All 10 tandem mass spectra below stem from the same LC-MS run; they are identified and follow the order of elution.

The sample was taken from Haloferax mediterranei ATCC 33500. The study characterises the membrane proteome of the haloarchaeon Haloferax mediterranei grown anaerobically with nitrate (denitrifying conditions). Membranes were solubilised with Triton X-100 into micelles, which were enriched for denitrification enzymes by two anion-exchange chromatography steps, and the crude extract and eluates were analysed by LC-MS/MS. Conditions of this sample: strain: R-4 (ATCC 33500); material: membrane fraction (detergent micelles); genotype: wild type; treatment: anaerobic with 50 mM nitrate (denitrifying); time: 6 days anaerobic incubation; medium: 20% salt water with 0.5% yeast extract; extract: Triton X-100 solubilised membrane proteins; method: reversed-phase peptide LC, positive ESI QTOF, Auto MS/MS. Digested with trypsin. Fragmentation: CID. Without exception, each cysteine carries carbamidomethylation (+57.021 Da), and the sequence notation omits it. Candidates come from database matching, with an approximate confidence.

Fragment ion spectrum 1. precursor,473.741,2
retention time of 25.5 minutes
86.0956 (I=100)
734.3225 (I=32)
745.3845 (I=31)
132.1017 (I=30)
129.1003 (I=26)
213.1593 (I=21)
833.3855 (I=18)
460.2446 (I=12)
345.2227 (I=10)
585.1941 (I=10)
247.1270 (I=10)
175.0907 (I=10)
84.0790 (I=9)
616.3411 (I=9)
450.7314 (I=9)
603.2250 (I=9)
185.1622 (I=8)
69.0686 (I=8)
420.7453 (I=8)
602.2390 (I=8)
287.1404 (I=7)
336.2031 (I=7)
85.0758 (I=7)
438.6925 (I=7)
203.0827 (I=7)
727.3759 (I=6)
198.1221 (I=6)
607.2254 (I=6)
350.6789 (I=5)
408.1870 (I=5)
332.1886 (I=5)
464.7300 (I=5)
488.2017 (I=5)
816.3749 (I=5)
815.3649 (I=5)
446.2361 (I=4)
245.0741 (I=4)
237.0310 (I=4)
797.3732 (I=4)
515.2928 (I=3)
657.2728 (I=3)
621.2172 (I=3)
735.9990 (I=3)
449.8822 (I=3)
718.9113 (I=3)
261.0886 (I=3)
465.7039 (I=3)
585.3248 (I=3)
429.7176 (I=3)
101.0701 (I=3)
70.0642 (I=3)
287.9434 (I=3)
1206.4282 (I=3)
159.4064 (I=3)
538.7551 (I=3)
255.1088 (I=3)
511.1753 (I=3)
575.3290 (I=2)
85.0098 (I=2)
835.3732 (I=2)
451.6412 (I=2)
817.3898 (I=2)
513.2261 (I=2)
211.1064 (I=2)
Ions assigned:
* 132.1017 = y1
* 247.1270 = y2
* 734.3225 = y6
* 833.3855 = y7
* 213.1593 = b2
* 585.3248 = b5
* 350.6789 = b6++
* 815.3649 = b7
* 408.1870 = b7++
* 816.3749 = y7-NH3
* 797.3732 = b7-H2O
* 185.1622 = a2
* 464.7300 = precursor-H2O++
* 245.0741 = int DE
* 86.0956 = immonium L/I
Possible peptides:
#1 IVKDEDDL [0.98]
Mods: none; Explained intensity: 46%; From protein: RNA-associated protein (HFX_1422, I3R4H2); Order not fixed by the main ion series: K3-E5

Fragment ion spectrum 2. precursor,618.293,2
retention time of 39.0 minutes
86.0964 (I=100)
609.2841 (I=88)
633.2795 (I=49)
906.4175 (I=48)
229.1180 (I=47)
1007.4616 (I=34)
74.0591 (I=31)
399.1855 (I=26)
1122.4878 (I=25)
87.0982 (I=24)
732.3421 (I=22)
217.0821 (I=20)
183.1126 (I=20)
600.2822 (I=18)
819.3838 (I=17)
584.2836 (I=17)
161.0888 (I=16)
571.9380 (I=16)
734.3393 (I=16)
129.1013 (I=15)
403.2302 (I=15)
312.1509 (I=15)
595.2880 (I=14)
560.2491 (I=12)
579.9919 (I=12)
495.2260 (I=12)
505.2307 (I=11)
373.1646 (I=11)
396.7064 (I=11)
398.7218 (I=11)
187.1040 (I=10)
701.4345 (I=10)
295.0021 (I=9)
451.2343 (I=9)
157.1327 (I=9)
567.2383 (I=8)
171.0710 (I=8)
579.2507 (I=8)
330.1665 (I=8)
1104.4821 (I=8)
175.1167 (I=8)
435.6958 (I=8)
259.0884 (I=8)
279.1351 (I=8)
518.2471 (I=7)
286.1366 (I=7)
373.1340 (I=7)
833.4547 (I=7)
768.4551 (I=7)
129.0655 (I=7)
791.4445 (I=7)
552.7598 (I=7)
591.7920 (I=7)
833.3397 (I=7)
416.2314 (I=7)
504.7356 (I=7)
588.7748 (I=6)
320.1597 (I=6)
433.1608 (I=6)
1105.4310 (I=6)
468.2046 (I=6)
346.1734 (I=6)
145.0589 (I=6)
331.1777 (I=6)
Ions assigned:
* 175.1167 = y1
* 403.2302 = y3
* 518.2471 = y4
* 633.2795 = y5
* 732.3421 = y6
* 819.3838 = y7
* 906.4175 = y8
* 1007.4616 = y9
* 1122.4878 = y10
* 229.1180 = b2
* 330.1665 = b3
* 833.3397 = b8
* 495.2260 = y9-H2O++
* 1104.4821 = y10-H2O
* 312.1509 = b3-H2O
* 399.1855 = b4-H2O
* 609.2841 = precursor-H2O++
* 217.0821 = int DT
* 74.0591 = immonium T
* 86.0964 = immonium L/I
* 87.0982 = immonium L/I isotope
Possible peptides:
#1 LDTSSVDDIDR [0.99]
Mods: none; Explained intensity: 60%; From protein: Permease (HFX_2117, I3R6E8); Order not fixed by the main ion series: I9-D10

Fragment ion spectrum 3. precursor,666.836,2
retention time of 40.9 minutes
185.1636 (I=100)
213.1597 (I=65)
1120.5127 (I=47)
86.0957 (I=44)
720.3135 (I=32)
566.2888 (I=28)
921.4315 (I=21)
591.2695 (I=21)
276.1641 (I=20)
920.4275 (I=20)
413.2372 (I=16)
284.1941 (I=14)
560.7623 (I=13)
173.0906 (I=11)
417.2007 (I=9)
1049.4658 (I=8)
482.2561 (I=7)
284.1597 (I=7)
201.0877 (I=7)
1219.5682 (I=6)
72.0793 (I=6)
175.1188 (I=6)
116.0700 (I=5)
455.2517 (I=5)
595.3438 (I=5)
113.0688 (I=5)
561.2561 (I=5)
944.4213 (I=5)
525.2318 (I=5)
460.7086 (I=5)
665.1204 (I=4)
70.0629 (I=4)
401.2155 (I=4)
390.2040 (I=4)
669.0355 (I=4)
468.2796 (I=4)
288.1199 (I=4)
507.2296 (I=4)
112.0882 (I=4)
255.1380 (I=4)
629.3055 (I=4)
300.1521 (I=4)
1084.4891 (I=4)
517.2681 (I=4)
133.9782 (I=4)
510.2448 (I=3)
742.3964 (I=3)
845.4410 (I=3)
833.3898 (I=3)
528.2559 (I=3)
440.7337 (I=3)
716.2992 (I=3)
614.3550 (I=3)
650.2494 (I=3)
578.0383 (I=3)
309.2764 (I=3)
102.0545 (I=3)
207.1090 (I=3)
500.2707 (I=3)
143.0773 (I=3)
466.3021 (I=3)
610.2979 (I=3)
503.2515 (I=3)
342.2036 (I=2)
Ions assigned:
* 175.1188 = y1
* 276.1641 = y2
* 591.2695 = y5
* 720.3135 = y6
* 833.3898 = y7
* 417.2007 = y7++
* 920.4275 = y8
* 460.7086 = y8++
* 1049.4658 = y9
* 525.2318 = y9++
* 1120.5127 = y10
* 560.7623 = y10++
* 1219.5682 = y11
* 610.2979 = y11++
* 213.1597 = b2
* 284.1941 = b3
* 413.2372 = b4
* 500.2707 = b5
* 742.3964 = b7
* 482.2561 = b5-H2O
* 595.3438 = b6-H2O
* 185.1636 = a2
* 173.0906 = int AE-CO
* 201.0877 = int AE
* 288.1199 = int AES
* 300.1521 = int VAE
* 72.0793 = immonium V
* 86.0957 = immonium L/I
* 102.0545 = immonium E
* 921.4315 = y8 isotope
Possible peptides:
#1 IVAESLEDAETR [0.99]
Mods: none; Explained intensity: 77%; From protein: Stress response protein (HFX_0394, I3R1M0); Order not fixed by the main ion series: D8-E10

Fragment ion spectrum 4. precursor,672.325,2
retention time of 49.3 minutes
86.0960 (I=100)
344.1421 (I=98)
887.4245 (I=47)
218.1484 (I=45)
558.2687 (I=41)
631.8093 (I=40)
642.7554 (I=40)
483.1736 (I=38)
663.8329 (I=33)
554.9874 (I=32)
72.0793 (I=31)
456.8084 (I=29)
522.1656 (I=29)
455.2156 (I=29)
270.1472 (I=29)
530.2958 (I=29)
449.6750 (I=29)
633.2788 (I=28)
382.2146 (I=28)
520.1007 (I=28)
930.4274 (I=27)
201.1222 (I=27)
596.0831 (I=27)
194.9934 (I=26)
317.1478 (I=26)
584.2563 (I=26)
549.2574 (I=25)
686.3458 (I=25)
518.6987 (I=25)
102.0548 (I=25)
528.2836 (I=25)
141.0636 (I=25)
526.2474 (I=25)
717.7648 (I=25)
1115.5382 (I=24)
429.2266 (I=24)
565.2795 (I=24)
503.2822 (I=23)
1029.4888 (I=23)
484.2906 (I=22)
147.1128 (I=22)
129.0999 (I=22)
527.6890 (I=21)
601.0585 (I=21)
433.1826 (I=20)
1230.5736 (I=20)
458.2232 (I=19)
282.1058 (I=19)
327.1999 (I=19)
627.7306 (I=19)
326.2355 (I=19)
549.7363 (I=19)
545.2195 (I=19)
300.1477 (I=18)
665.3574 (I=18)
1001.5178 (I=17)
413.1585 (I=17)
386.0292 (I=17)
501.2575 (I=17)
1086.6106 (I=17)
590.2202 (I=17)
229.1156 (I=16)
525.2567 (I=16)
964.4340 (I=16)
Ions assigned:
* 147.1128 = y1
* 218.1484 = y2
* 528.2836 = y4
* 686.3458 = y6
* 887.4245 = y8
* 1115.5382 = y10
* 558.2687 = y10++
* 1230.5736 = y11
* 229.1156 = b2
* 344.1421 = b3
* 549.2574 = y10-H2O++
* 526.2474 = b5-H2O
* 201.1222 = a2
* 86.0960 = immonium L/I
Possible peptides:
#1 IDDLSNGTFYAK [0.99]
Mods: none; Explained intensity: 31%; From protein: Bifunctional nuclease family protein (HFX_1613, I3R509); Order not fixed by the main ion series: S5-N6, G7-T8, F9-Y10

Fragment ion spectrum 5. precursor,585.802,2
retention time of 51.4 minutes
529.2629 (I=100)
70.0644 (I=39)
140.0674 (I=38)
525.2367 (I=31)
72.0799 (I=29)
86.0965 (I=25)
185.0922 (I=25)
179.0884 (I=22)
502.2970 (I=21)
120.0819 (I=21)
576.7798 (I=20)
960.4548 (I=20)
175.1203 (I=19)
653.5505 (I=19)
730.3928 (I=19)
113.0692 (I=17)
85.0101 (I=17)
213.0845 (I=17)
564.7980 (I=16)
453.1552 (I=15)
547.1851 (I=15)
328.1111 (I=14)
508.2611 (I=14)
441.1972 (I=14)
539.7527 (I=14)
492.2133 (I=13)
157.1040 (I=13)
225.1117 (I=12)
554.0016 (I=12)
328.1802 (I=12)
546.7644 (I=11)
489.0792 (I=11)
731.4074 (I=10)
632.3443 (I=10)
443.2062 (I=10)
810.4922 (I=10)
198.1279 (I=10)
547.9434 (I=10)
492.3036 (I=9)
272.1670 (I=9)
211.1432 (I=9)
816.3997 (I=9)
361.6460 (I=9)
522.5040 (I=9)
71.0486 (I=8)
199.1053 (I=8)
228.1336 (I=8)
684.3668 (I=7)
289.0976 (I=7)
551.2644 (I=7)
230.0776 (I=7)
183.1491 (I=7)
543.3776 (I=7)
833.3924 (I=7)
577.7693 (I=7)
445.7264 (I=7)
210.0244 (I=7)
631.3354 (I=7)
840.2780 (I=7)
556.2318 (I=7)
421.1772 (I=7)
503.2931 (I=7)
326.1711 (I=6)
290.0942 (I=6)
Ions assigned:
* 175.1203 = y1
* 502.2970 = y4
* 631.3354 = y5
* 960.4548 = y8
* 529.2629 = y9++
* 211.1432 = b2
* 326.1711 = b3
* 441.1972 = b4
* 183.1491 = a2
* 328.1111 = int PDD
* 70.0644 = immonium P
* 72.0799 = immonium V
* 86.0965 = immonium L/I
Possible peptides:
#1 LPDDVEVIDR [0.99]
Mods: none; Explained intensity: 33%; From protein: GTPase HflX (hflX, I3R4H4); Order not fixed by the main ion series: V7-D9

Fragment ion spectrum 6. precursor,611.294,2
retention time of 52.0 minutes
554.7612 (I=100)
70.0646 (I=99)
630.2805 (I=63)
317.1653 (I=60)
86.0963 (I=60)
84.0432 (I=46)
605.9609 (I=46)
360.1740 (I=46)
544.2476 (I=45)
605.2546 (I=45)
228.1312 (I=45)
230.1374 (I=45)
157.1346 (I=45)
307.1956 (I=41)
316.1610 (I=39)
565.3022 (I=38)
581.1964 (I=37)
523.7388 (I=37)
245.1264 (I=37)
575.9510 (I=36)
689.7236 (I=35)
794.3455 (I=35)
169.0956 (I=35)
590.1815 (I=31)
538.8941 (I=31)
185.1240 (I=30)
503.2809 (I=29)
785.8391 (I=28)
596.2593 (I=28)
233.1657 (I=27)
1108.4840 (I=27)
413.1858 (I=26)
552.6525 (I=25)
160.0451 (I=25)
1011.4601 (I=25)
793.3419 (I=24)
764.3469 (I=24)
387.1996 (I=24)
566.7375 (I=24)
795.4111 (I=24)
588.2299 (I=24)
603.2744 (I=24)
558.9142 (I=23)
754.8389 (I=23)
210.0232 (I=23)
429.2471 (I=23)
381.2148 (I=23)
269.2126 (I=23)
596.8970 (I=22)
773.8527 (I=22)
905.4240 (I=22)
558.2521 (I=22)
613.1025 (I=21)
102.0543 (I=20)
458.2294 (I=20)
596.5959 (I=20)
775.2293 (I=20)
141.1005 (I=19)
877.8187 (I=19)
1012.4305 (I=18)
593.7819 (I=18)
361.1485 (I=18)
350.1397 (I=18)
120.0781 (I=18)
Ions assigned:
* 387.1996 = y3
* 458.2294 = y4
* 630.2805 = y6
* 793.3419 = y7
* 1011.4601 = y9
* 1108.4840 = y10
* 554.7612 = y10++
* 429.2471 = b4
* 764.3469 = b7
* 316.1610 = int PAF
* 70.0646 = immonium P
* 86.0963 = immonium L/I
* 120.0781 = immonium F
Possible peptides:
#1 LPAFYGDAPDR [0.90]
Mods: none; Explained intensity: 26%; From protein: DUF4040 domain-containing protein (nuoL, I3R3H6); Order not fixed by the main ion series: A3-F4, G6-D7, P9-R11

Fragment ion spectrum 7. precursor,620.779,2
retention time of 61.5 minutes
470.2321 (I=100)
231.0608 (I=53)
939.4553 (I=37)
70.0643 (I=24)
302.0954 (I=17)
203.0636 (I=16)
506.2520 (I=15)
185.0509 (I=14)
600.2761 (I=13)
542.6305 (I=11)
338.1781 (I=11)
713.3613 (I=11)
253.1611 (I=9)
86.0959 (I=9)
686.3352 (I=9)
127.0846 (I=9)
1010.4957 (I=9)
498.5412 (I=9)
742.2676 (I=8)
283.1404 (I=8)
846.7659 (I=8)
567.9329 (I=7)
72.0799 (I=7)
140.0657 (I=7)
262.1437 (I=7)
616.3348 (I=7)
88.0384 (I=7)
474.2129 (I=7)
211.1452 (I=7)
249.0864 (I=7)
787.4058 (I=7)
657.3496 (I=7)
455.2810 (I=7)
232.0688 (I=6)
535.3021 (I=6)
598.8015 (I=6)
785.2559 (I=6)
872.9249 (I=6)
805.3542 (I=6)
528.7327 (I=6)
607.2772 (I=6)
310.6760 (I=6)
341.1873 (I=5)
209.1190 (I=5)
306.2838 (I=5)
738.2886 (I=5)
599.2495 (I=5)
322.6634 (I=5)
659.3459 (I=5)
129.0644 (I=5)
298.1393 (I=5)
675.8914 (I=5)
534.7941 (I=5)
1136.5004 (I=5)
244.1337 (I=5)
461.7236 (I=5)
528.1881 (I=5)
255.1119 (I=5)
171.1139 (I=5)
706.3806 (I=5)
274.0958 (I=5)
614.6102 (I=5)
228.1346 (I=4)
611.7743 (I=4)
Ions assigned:
* 338.1781 = y2
* 600.2761 = y4
* 713.3613 = y5
* 939.4553 = y7
* 470.2321 = y7++
* 1010.4957 = y8
* 231.0608 = b2
* 302.0954 = b3
* 528.1881 = b5
* 461.7236 = y7-NH3++
* 738.2886 = b7-H2O
* 88.0384 = a1
* 203.0636 = a2
* 611.7743 = precursor-H2O++
* 298.1393 = int APE
* 70.0643 = immonium P
* 86.0959 = immonium L/I
Possible peptides:
#1 DDAPELDFYR [0.99]
Mods: none; Explained intensity: 51%; Order not fixed by the main ion series: P4-E5, D7-F8, Y9-R10

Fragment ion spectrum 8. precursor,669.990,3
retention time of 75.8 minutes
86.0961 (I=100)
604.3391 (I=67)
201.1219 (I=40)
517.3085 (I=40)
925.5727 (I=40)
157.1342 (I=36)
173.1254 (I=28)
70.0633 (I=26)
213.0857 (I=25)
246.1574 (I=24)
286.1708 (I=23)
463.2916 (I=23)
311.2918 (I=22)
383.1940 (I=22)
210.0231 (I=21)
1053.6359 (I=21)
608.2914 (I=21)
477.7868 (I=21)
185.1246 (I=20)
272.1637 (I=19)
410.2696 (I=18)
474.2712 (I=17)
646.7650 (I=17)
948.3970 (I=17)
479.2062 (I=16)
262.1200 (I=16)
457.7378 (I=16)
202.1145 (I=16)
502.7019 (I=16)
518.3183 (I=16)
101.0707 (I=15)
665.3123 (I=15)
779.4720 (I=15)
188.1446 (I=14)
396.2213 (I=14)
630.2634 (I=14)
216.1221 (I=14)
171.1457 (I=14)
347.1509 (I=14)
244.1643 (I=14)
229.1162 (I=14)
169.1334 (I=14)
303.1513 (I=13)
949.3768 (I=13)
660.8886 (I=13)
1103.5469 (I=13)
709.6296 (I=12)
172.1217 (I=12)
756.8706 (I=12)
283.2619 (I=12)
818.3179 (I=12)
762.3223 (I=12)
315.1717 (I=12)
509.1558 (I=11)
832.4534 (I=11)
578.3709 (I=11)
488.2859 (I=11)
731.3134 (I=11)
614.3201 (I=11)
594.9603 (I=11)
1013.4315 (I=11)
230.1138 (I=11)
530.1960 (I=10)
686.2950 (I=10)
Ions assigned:
* 246.1574 = y2
* 517.3085 = y5
* 604.3391 = y6
* 832.4534 = y8
* 201.1219 = b2
* 479.2062 = b4
* 762.3223 = b7
* 948.3970 = b9
* 756.8706 = y15-NH3++
* 173.1254 = a2
* 70.0633 = immonium P
* 86.0961 = immonium L/I
Possible peptides:
#1 VTYDPDAADLDDLSGTLAR [0.90]
Mods: none; Explained intensity: 32%; Order not fixed by the main ion series: V1-T2, Y3-D4, P5-A7, A8-D9, L10-D11, D12-L13, G15-L17, A18-R19

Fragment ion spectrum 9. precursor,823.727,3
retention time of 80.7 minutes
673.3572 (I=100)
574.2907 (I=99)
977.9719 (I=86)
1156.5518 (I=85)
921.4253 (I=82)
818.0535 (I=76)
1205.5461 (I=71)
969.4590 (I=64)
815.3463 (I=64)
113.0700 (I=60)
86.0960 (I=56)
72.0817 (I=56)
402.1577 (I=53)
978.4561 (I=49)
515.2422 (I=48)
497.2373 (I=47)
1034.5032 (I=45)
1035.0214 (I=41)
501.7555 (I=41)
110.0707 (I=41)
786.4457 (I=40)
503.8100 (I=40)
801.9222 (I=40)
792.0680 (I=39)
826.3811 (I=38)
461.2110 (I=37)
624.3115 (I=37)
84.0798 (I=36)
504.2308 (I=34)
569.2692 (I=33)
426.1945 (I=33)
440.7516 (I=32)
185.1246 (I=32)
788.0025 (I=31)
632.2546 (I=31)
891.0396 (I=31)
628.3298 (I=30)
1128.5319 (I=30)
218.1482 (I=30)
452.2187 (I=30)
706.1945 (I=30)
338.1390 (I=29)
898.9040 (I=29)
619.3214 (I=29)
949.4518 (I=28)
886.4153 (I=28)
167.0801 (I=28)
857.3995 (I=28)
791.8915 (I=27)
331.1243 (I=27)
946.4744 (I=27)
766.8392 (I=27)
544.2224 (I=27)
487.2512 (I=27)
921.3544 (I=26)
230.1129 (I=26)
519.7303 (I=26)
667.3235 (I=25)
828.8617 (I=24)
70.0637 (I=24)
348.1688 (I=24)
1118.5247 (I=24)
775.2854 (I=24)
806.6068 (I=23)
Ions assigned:
* 461.2110 = y4
* 574.2907 = y5
* 673.3572 = y6
* 786.4457 = y7
* 946.4744 = y8
* 1118.5247 = y10
* 1205.5461 = y11
* 921.4253 = y17++
* 977.9719 = y18++
* 1034.5032 = y19++
* 331.1243 = b4
* 402.1577 = b5
* 515.2422 = b6
* 628.3298 = b7
* 898.9040 = b18++
* 969.4590 = y18-NH3++
* 497.2373 = b6-H2O
* 667.3235 = b14-H2O++
* 487.2512 = a6
* 818.0535 = precursor-NH3+++
* 72.0817 = immonium V
* 86.0960 = immonium L/I
* 110.0707 = immonium H
Possible peptides:
#1 GTGDALLEAEHAVSGDCIVINGDR [0.90]
Mods: only the fixed ones; Explained intensity: 46%; Order not fixed by the main ion series: G1-D4, E8-V13, G15-D16, N21-R24

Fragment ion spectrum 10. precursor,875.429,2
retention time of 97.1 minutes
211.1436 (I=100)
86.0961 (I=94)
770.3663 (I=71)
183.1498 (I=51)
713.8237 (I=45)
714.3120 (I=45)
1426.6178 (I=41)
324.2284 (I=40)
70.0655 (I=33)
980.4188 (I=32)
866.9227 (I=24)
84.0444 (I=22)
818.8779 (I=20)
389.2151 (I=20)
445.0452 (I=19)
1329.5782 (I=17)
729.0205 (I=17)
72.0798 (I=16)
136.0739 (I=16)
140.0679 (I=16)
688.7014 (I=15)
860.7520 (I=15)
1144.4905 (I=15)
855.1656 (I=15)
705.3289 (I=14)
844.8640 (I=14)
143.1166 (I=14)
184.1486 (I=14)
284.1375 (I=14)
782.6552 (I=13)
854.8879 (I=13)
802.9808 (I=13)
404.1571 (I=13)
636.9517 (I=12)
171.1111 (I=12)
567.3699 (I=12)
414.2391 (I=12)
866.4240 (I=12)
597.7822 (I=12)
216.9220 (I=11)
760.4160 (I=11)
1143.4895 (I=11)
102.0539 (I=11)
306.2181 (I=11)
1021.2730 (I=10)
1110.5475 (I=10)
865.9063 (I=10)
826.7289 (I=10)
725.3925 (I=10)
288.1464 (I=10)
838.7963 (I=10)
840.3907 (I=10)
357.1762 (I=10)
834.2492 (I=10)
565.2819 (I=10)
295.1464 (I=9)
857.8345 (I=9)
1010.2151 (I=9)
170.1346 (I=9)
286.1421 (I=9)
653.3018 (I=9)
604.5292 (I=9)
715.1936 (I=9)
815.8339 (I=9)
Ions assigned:
* 389.2151 = y3
* 980.4188 = y8
* 1143.4895 = y9
* 1329.5782 = y10
* 1426.6178 = y11
* 713.8237 = y11++
* 770.3663 = y12++
* 818.8779 = y13++
* 211.1436 = b2
* 324.2284 = b3
* 306.2181 = b3-H2O
* 183.1498 = a2
* 866.4240 = precursor-H2O++
* 866.9227 = precursor-NH3++
* 284.1375 = int PW
* 286.1421 = int ADV
* 70.0655 = immonium P
* 72.0798 = immonium V
* 84.0444 = immonium E-H2O
* 86.0961 = immonium L/I
* 102.0539 = immonium E
* 136.0739 = immonium Y
* 1144.4905 = y9 isotope
Possible peptides:
#1 LPLPWYFEEADVDR [0.99]
Mods: none; Explained intensity: 59%; Order not fixed by the main ion series: F7-D11, V12-R14